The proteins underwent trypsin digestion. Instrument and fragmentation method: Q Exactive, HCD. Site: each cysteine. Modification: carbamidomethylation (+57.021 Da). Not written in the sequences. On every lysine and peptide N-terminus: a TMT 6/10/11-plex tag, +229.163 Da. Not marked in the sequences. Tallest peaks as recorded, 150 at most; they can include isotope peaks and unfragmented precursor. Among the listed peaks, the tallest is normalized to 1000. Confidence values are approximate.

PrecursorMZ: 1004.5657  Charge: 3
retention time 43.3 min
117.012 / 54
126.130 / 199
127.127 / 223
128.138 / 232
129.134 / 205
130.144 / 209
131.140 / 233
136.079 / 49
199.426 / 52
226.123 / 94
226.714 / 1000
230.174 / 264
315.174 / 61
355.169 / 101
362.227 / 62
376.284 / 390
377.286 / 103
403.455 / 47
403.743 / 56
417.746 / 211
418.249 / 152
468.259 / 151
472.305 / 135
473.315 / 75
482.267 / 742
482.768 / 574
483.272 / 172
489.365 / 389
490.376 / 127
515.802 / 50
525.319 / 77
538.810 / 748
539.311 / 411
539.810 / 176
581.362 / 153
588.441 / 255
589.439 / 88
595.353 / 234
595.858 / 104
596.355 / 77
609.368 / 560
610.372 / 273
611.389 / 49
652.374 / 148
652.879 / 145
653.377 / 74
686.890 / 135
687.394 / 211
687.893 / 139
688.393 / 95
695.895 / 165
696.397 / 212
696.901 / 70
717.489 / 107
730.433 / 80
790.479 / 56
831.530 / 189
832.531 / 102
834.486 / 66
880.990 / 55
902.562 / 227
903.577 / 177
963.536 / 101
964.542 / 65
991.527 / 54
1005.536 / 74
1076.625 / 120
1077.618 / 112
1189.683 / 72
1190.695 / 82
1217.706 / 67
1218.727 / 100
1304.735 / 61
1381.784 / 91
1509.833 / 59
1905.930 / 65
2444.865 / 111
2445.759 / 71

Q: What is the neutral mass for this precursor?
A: (m/z − 1.00728) × 3 = 3010.675 Da.

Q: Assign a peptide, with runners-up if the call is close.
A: IEHPQELINSIQYSDLANEVLK
Confidence: 99%

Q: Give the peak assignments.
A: 126.130 (reporter ion) | 127.127 (reporter ion) | 128.138 (reporter ion) | 129.134 (reporter ion) | 130.144 (reporter ion) | 131.140 (reporter ion) | 136.079 (Imm-Y) | 226.123 (PQ internal) | 230.174 (whole tag) | 315.174 (INS internal) | 355.169 (PQE internal) | 376.284 (y1) | 377.286 (y1 M+1) | 417.746 (b5²⁺) | 418.249 (b5²⁺ M+1) | 468.259 (PQEL internal) | 472.305 (b2) | 473.315 (b2 M+1) | 482.267 (b6²⁺) | 482.768 (b6²⁺ M+1) | 483.272 (b6²⁺ M+2) | 489.365 (y2) | 490.376 (y2 M+1) | 538.810 (b7²⁺) | 539.311 (b7²⁺ M+1) | 539.810 (b7²⁺ M+2) | 581.362 (a3) | 588.441 (y3) | 589.439 (y3 M+1) | 595.353 (b8²⁺) | 595.858 (b8²⁺ M+1) | 596.355 (b8²⁺ M+2) | 609.368 (b3) | 610.372 (b3 M+1) | 652.374 (b9²⁺) | 652.879 (b9²⁺ M+1) | 653.377 (b9²⁺ M+2) | 686.890 (b10-H2O²⁺) | 687.394 (b10-H2O²⁺ M+1) | 687.893 (b10-H2O²⁺ M+2) | 688.393 (b10-H2O²⁺ M+3) | 695.895 (b10²⁺) | 696.397 (b10²⁺ M+1) | 696.901 (b10²⁺ M+2) | 717.489 (y4) | 831.530 (y5) | 832.531 (y5 M+1) | 834.486 (b5) | 902.562 (y6) | 903.577 (y6 M+1) | 963.536 (b6) | 964.542 (b6 M+1) | 1076.625 (b7) | 1077.618 (b7 M+1) | 1189.683 (b8) | 1190.695 (b8 M+1) | 1217.706 (y9) | 1218.727 (y9 M+1)

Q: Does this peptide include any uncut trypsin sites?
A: No, none.

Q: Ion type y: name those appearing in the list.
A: y1, y2, y3, y4, y5, y6 and y9.

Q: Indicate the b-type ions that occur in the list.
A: b2, b3, b5, b6, b7, b8, b9 and b10.

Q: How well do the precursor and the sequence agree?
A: Error in ppm: +12.3 (calculated m/z 1004.5533).